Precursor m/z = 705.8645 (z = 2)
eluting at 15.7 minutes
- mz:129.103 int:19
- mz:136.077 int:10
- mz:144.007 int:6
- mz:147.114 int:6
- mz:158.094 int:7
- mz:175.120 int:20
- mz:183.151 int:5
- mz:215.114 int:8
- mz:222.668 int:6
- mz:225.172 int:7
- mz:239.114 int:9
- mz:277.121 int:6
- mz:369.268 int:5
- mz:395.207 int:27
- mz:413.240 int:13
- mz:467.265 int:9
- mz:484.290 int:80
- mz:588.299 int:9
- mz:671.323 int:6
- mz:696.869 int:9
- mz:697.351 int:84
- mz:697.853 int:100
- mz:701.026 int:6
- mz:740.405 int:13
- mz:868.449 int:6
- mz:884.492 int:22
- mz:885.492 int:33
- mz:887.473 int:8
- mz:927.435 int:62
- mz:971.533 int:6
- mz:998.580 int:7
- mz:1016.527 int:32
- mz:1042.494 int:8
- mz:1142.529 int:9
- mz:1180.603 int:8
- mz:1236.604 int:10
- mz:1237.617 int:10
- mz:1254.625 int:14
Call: RIVDQQFEYGR
Confidence: 99%
Modifications: none
Molecular formula: C62H95N19O19
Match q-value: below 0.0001
Protein match: fructose-bisphosphate aldolase (DEACI_0562, A0A8S0WYF7)
Species: Acididesulfobacillus acetoxydans
Fragment annotation: precursor-NH3++ 13C = 697.853, precursor-NH3++ = 697.351, b4 = 484.290, y7 = 927.435, b8 = 1016.527, y3 = 395.207, y1 = 175.120, y10 = 1254.625, b6 = 740.405, b10 13C = 1237.617, b10 = 1236.604, imm Y = 136.077, b4-NH3 = 467.265, b7 = 887.473, y2-NH3 = 215.114, y1-NH3 = 158.094, y5 = 671.323, FE internal = 277.121, b3 = 369.268

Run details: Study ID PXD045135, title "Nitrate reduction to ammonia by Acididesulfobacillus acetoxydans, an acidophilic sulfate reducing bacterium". The sample was taken from Acididesulfobacillus acetoxydans. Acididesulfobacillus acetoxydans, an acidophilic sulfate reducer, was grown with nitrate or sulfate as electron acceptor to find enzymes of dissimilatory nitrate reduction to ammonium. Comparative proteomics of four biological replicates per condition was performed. Conditions of this sample: strain: DSM 29876; material: cells; medium: anoxic basal medium with glycerol and yeast extract; time: mid-exponential phase; treatment: nitrate as electron acceptor (20 mM nitrate). The peptides come from proteins digested with trypsin. Instrument: Orbitrap Exploris 480, HCD.